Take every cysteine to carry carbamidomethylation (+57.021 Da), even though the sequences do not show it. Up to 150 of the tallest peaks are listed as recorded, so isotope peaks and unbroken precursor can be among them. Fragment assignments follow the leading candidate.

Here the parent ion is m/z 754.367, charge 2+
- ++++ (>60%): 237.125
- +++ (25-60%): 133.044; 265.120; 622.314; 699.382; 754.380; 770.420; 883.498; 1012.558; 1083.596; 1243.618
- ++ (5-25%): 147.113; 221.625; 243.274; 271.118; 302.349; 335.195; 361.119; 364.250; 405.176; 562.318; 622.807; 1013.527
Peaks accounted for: y1 147.11, y3 335.20, y5 562.32, y6 699.38, y7 770.42, y8 883.50, y9 1012.56, y10 1083.60, y11 1243.62, y11++ 622.31, b2 265.12, a2 237.13, internal CAE 361.12, imm C(cam) 133.04
Sequences that fit:
* TYCAEIAHNISTK - 99%
Mods: only the fixed ones; Molecular formula: C64H102N18O22S; Share of listed intensity explained: 75%; Bond coverage: 9 of 12; Source protein: Large ribosomal subunit protein eL32y (RPL32B, Q9FHG2); Residues: 92-104; Taxon: Arabidopsis thaliana; Observed mass: 1506.719 Da; Order not fixed by the main ion series: T1-Y2, N9-I10, S11-T12

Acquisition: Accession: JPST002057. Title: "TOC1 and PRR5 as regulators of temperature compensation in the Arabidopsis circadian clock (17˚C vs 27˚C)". Sample origin: Arabidopsis thaliana. The study asks how the Arabidopsis circadian clock keeps a near-24 h period across ambient temperatures, focusing on the clock repressors TOC1 and PRR5 and their temperature-dependent ubiquitination and degradation by the E3 ligase LKP2. Cleavage enzyme: trypsin. Fragmentation was carried out by HCD, with Orbitrap Exploris 480 as the instrument.